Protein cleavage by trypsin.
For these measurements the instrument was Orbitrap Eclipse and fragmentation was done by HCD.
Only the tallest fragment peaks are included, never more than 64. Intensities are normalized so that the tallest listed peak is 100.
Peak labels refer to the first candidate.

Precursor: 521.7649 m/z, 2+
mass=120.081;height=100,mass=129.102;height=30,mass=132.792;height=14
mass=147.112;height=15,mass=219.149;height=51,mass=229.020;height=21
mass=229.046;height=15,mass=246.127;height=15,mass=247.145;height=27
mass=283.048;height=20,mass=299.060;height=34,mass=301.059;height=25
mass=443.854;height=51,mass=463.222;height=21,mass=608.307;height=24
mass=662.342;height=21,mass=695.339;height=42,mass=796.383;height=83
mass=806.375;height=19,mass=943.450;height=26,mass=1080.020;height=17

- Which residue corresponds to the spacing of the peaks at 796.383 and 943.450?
  A gap of 147.067 fits phenylalanine (F), residue mass 147.068.

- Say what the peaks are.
  y1 +K (147.11), y5 (608.31), y6 +S (695.34), y7 +T (796.38), y8 +F (943.45), b2 +VF (247.15), y1-18 (129.10), y8-18^2 (463.22), a2 (219.15), immonium F (120.08)

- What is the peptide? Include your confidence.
  VFTSSTC[+57.0215]LK
Match probability: 99%